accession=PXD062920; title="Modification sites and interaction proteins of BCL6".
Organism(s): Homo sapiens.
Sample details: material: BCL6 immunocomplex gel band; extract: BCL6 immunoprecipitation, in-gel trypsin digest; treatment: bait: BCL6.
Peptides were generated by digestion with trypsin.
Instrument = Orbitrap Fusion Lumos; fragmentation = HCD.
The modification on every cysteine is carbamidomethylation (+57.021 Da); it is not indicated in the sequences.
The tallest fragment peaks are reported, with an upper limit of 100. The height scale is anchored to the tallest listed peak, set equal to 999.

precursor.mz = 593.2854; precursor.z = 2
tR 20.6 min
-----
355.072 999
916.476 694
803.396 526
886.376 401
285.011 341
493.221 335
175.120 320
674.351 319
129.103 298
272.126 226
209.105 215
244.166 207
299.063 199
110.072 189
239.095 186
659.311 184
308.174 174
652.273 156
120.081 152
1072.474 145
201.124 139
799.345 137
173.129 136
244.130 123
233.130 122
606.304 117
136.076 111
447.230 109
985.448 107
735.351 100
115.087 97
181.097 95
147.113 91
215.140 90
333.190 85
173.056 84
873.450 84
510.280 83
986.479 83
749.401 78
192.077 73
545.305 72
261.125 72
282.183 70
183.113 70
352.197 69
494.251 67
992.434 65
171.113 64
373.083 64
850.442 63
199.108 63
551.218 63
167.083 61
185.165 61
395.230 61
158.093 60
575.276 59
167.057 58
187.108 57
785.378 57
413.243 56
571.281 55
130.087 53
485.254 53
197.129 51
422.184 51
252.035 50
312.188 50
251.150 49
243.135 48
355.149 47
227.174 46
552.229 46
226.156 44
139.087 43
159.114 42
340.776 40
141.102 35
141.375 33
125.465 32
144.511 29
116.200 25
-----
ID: ISVSFTESCR [fairly confident]
Elemental formula: C49H80N14O18S
Calculated mass: 1184.5496 Da
Precursor error: +5.6 ppm
Intensity explained: 22%
Backbone bonds with an ion: 8 of 9
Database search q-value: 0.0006
Source protein: Microprocessor complex subunit DGCR8 (DGCR8, Q8WYQ5)
Organism: Homo sapiens
Order not fixed by the main ion series: S8-C9
Peak labels: y7 = 886.376; y8²⁺ = 493.221; y1 = 175.120; y5 = 652.273; imm(F) = 120.081; y9 = 1072.474; b2 = 201.124; y6 = 799.345; a2 = 173.129; y8 = 985.448; b3-H2O = 282.183; b2-H2O = 183.113; y4 = 551.218; y1-NH3 = 158.093; y3 = 422.184